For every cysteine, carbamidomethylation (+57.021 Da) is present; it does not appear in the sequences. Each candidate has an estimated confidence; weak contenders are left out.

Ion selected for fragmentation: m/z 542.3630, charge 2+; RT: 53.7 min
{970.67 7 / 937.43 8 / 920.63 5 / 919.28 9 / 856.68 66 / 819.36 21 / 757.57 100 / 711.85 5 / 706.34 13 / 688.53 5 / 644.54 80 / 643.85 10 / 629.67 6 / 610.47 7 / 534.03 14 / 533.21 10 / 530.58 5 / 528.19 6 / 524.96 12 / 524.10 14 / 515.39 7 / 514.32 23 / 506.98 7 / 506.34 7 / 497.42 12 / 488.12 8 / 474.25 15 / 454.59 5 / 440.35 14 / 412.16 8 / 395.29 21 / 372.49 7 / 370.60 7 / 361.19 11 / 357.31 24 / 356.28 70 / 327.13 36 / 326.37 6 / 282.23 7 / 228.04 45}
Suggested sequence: LNVLGLLLTK
Estimated confidence: confident, 99%
Chemical formula: C51H94N12O13
Theoretical neutral mass: 1082.7063 Da
Matched intensity: 59%
Bonds covered: 8 of 9
Protein: Sporulation initiation inhibitor protein Soj (soj_2, A0A136WJ40)
Protein positions: 172-181
Measured neutral mass: 1082.711 Da
Residues whose order the peaks leave open: L8-T9
Explained peaks: [(361.19, "y(3)"), (474.25, "y(4)"), (644.54, "y(6)"), (757.57, "y(7)"), (856.68, "y(8)"), (970.67, "y(9)"), (228.04, "b(2)"), (327.13, "b(3)"), (440.35, "b(4)"), (497.42, "b(5)"), (610.47, "b(6)"), (937.43, "b(9)"), (706.34, "b(7)-NH3"), (920.63, "b(9)-NH3"), (412.16, "a(4)"), (533.21, "precursor-H2O 2+")]

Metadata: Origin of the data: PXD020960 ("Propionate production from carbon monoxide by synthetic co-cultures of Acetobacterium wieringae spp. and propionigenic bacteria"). The study covers Acetobacterium wieringae and Anaerotignum neopropionicum DSM 3847. Sample details: strain: Acetobacterium wieringae strain JM + Anaerotignum neopropionicum DSM 3847; material: cell pellet; treatment: carbon monoxide with 20 mM acetate; medium: basal medium with 1 mM formate, 0.1 g/L yeast extract, 20 mM acetate, CO/N2/CO2 (50:30:20) headspace; time: day 15; extract: SDS lysate, in-gel trypsin digest; fraction: gel slice 3. Peptides were produced with trypsin as the protease. Spectra from LTQ Orbitrap, fragmentation method CID. MS2 resolution: low (0.5 m/z tolerance).